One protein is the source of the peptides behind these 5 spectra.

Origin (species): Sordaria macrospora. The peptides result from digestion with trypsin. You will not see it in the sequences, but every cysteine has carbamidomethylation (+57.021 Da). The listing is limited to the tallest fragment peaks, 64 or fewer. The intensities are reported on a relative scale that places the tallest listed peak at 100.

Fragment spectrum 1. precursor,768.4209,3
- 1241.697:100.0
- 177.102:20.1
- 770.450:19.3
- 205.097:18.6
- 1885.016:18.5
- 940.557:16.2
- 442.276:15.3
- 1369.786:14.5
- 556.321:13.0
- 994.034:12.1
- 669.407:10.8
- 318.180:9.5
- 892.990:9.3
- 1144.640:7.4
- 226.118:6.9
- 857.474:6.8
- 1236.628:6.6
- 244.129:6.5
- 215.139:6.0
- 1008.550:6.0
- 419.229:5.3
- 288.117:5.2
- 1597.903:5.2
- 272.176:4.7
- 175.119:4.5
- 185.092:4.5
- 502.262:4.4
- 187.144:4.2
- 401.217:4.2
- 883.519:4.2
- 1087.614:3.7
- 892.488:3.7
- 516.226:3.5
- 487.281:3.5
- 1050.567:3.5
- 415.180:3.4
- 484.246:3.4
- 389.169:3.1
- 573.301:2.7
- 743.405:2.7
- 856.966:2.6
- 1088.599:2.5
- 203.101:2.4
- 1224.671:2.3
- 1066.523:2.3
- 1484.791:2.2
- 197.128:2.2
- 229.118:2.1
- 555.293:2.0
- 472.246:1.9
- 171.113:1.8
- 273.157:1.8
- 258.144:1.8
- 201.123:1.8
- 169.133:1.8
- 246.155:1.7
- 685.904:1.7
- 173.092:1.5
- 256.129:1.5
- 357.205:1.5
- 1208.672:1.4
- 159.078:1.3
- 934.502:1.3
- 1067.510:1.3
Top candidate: GFLTTADLDKPGFGLTLNPVAR, confident, 99%
Peaks accounted for:
| m/z | ion |
|---|---|
| 169.133 | PV-CO internal |
| 171.113 | GL internal |
| 173.092 | TA internal |
| 175.119 | y1 |
| 177.102 | a2 |
| 185.092 | TT-H2O internal |
| 187.144 | LT-CO internal |
| 197.128 | PV internal |
| 201.123 | DL-CO internal |
| 203.101 | TT internal |
| 205.097 | b2 |
| 215.139 | LT internal |
| 229.118 | DL internal |
| 244.129 | DK internal |
| 246.155 | y2 |
| 288.117 | TAD internal |
| 318.180 | b3 |
| 389.169 | TTAD internal |
| 401.217 | b4-H2O |
| 415.180 | ADLD internal |
| 419.229 | b4 |
| 442.276 | y4 |
| 502.262 | b5-H2O |
| 556.321 | y5 |
| 573.301 | b6-H2O |
| 669.407 | y6 |
| 770.450 | y7 |
| 856.966 | y16++ |
| 892.488 | y17++ |
| 934.502 | y18-NH3++ |
| 940.557 | y9 |
| 1087.614 | y10 |
| 1144.640 | y11 |
| 1224.671 | y12-NH3 |
| 1241.697 | y12 |
| 1369.786 | y13 |
| 1597.903 | y15 |
| 1885.016 | y18 |
Apparently also in the isolation window: TGVASIGFIGFPSVGK, 2+, precursor 768.93. Ions: b3 258.144, y10 1008.550, b11 1050.567, y12 1208.672

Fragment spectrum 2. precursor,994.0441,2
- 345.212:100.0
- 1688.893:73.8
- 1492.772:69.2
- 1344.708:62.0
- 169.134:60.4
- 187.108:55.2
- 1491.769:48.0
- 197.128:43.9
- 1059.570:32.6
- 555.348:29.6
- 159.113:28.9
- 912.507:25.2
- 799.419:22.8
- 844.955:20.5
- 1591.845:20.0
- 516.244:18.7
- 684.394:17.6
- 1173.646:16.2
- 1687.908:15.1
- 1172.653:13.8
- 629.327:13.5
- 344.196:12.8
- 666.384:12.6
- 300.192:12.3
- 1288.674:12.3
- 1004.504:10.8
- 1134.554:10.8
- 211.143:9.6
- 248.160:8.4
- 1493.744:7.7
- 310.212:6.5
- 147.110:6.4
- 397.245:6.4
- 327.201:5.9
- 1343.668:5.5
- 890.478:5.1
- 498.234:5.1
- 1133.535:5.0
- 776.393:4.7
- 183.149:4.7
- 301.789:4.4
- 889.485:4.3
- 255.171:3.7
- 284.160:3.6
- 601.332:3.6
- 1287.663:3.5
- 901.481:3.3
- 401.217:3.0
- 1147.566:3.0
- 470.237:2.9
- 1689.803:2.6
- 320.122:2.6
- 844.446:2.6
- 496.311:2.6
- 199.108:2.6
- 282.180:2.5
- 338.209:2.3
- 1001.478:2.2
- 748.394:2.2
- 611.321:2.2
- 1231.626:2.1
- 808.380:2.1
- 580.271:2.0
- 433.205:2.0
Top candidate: SVLPVFGDLFLDEPIPTK, confident, 99%
Peaks accounted for:
| m/z | ion |
|---|---|
| 147.110 | y1 |
| 159.113 | a2 |
| 169.134 | PV-CO internal |
| 183.149 | LP-CO internal |
| 187.108 | b2 |
| 197.128 | PV internal |
| 199.108 | PT internal |
| 211.143 | LP internal |
| 248.160 | y2 |
| 282.180 | b3-H2O |
| 300.192 | b3 |
| 310.212 | VLP internal |
| 320.122 | FGD internal |
| 327.201 | y3-H2O |
| 344.196 | PVF internal |
| 345.212 | y3 |
| 397.245 | b4 |
| 401.217 | PVFG internal |
| 433.205 | FGDL internal |
| 496.311 | b5 |
| 516.244 | PVFGD internal |
| 555.348 | y5 |
| 629.327 | PVFGDL internal |
| 666.384 | y6-H2O |
| 684.394 | y6 |
| 799.419 | y7 |
| 844.446 | y15++ |
| 912.507 | y8 |
| 1059.570 | y9 |
| 1172.653 | y10 |
| 1287.663 | y11 |
| 1344.708 | y12 |
| 1491.769 | y13 |
| 1492.772 | y13 isotope |
| 1687.908 | y15 |

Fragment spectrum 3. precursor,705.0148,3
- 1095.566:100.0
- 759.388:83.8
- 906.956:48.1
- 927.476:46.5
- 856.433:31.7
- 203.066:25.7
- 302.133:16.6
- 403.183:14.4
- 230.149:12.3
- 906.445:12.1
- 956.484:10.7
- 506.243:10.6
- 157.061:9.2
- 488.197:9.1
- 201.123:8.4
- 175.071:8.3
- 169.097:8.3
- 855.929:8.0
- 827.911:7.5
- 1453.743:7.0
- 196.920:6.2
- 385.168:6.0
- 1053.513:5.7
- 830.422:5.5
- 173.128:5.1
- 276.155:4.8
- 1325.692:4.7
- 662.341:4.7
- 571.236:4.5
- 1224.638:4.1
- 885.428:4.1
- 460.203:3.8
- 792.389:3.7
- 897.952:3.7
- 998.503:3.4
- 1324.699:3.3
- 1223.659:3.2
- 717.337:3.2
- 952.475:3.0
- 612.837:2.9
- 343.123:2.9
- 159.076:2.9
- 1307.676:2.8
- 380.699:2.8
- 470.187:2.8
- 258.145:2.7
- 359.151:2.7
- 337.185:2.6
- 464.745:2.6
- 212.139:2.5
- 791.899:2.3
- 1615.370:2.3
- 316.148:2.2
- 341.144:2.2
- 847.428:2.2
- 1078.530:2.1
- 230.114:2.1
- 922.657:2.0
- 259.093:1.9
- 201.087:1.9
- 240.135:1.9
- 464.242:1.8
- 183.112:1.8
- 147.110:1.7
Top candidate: SDVTGAEETKPAPAPGVTEEK, confident, 99%
Peaks accounted for:
| m/z | ion |
|---|---|
| 147.110 | y1 |
| 159.076 | TG internal |
| 169.097 | PA internal |
| 173.128 | VT-CO internal |
| 175.071 | a2 |
| 183.112 | VT-H2O internal |
| 201.087 | AE internal |
| 201.123 | VT internal |
| 203.066 | b2 |
| 212.139 | TK-H2O internal |
| 230.114 | TGA internal |
| 230.149 | TK internal |
| 240.135 | APA internal |
| 258.145 | y2-H2O |
| 259.093 | EE internal |
| 276.155 | y2 |
| 302.133 | b3 |
| 316.148 | DVT internal |
| 337.185 | PAPA internal |
| 385.168 | b4-H2O |
| 403.183 | b4 |
| 460.203 | b5 |
| 464.242 | y9++ |
| 506.243 | y4 |
| 662.341 | y6 |
| 717.337 | b15-H2O++ |
| 759.388 | y7 |
| 791.899 | y15++ |
| 830.422 | y8 |
| 847.428 | y17-NH3++ |
| 855.929 | y17++ |
| 897.952 | y18-NH3++ |
| 906.445 | y18++ |
| 927.476 | y9 |
| 998.503 | y10 |
| 1078.530 | y11-NH3 |
| 1095.566 | y11 |
| 1223.659 | y12 |
| 1307.676 | y13-NH3 |
| 1324.699 | y13 |
| 1325.692 | y13 isotope |
| 1453.743 | y14 |

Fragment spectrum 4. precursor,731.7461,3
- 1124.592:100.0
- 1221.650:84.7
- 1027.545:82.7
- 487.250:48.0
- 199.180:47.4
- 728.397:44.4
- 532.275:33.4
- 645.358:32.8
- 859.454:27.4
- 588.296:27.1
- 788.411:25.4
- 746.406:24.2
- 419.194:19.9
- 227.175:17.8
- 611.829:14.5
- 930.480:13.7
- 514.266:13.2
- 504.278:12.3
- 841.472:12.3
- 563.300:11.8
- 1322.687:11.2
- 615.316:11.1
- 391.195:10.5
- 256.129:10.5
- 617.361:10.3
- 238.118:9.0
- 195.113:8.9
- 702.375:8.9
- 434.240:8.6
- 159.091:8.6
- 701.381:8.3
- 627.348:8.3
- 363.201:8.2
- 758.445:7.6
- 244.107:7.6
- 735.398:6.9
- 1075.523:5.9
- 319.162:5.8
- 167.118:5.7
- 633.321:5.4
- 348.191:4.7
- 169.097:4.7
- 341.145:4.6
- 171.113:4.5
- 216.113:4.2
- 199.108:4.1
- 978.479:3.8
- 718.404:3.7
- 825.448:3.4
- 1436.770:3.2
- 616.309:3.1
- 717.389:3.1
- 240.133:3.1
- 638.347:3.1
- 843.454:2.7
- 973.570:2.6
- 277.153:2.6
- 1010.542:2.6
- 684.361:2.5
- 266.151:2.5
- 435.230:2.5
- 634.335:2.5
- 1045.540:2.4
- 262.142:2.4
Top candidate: LIPSAYLLTPPPAASLTPAGDK, confident, 99%
Peaks accounted for:
| m/z | ion |
|---|---|
| 167.118 | PP-CO internal |
| 169.097 | PA internal |
| 171.113 | TP-CO internal |
| 195.113 | PP internal |
| 199.108 | TP internal |
| 199.180 | a2 |
| 227.175 | b2 |
| 238.118 | PSA-H2O internal |
| 240.133 | PAA internal |
| 256.129 | PSA internal |
| 262.142 | y2 |
| 266.151 | PPA internal |
| 277.153 | YL internal |
| 319.162 | y3 |
| 341.145 | PAGD internal |
| 348.191 | AYL internal |
| 363.201 | PPPA internal |
| 419.194 | PSAY internal |
| 434.240 | PPPAA internal |
| 487.250 | y5 |
| 514.266 | y11++ |
| 532.275 | PSAYL internal |
| 588.296 | y6 |
| 617.361 | a6 |
| 627.348 | b6-H2O |
| 645.358 | b6 |
| 684.361 | y7-NH3 |
| 701.381 | y7 |
| 718.404 | y15++ |
| 758.445 | b7 |
| 788.411 | y8 |
| 859.454 | y9 |
| 930.480 | y10 |
| 1027.545 | y11 |
| 1124.592 | y12 |
| 1221.650 | y13 |
| 1322.687 | y14 |

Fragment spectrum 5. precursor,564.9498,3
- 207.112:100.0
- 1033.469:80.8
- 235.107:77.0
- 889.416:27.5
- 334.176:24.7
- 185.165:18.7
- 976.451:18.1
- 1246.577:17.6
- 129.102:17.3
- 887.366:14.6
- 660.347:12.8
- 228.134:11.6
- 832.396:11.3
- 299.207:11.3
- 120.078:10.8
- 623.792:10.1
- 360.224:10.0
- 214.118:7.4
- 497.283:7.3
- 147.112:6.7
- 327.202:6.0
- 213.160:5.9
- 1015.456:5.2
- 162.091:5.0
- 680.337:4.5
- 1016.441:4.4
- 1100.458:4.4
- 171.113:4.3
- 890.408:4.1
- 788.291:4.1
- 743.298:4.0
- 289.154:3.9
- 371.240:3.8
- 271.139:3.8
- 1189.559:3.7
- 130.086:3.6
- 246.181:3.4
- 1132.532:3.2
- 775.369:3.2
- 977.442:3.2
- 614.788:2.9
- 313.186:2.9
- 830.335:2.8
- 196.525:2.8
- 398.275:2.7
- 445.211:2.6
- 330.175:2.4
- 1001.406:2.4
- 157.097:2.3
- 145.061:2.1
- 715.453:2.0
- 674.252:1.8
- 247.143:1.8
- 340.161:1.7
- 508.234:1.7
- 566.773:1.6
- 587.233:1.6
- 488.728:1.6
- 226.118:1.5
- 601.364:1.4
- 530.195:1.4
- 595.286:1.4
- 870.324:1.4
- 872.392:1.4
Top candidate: SFVIGGVGSGGDYHNVK, confident, 99%
Peaks accounted for:
| m/z | ion |
|---|---|
| 129.102 | y1-H2O |
| 130.086 | y1-NH3 |
| 145.061 | GS internal |
| 147.112 | y1 |
| 157.097 | GV internal |
| 171.113 | IG internal |
| 185.165 | VI-CO internal |
| 207.112 | a2 |
| 213.160 | VI internal |
| 214.118 | NV internal |
| 228.134 | IGG internal |
| 235.107 | b2 |
| 246.181 | y2 |
| 247.143 | FV internal |
| 271.139 | GGVG internal |
| 327.202 | VIGG internal |
| 334.176 | b3 |
| 360.224 | y3 |
| 445.211 | y8++ |
| 488.728 | y9++ |
| 497.283 | y4 |
| 508.234 | y10-H2O++ |
| 530.195 | DYHN internal |
| 566.773 | y11++ |
| 595.286 | y12++ |
| 614.788 | y13-H2O++ |
| 623.792 | y13++ |
| 660.347 | y5 |
| 680.337 | y14++ |
| 775.369 | y6 |
| 832.396 | y7 |
| 872.392 | y8-NH3 |
| 889.416 | y8 |
| 976.451 | y9 |
| 1015.456 | y10-H2O |
| 1016.441 | y10-NH3 |
| 1033.469 | y10 |
| 1132.532 | y11 |
| 1189.559 | y12 |
| 1246.577 | y13 |

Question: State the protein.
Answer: Mandelate racemase/muconate lactonizing enzyme C-terminal domain-containing protein (SMACR_05851, A0A8S8ZH82).

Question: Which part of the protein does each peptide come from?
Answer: SFVIGGVGSGGDYHNVK (71-87), SVLPVFGDLFLDEPIPTK (410-427), GFLTTADLDKPGFGLTLNPVAR (428-449), LIPSAYLLTPPPAASLTPAGDK (452-473), SDVTGAEETKPAPAPGVTEEK (474-494).

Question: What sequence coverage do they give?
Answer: Out of 515 residues, 100; that is 19%.